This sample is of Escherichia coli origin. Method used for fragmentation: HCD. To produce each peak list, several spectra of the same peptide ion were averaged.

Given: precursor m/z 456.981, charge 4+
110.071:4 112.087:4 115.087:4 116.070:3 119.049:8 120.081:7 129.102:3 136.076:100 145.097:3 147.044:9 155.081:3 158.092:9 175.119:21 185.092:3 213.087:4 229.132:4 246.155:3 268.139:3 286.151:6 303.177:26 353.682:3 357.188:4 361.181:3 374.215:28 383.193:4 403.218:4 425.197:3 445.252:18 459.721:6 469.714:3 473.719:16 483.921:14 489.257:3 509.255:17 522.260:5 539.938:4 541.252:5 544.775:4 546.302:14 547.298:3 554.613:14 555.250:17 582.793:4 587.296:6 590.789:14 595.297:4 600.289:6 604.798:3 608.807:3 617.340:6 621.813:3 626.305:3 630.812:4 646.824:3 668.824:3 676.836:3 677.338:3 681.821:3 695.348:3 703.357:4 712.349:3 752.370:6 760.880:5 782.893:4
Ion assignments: 175.119 (y1); 246.155 (y2); 303.177 (y3); 374.215 (y4); 445.252 (y5); 546.302 (y6); 617.340 (y7); 782.893 (y16^2); 158.092 (y1-17); 229.132 (y2-17); 286.151 (y3-17); 357.188 (y4-17); 112.087 (imm(R-17)); 136.076 (imm(Y)); 547.298 (y6 isotope)
Best candidate: YPDLQIIGGNVATAAGAR + a potassium ion in place of a proton (+37.956 Da) (site open)
How sure: 0.90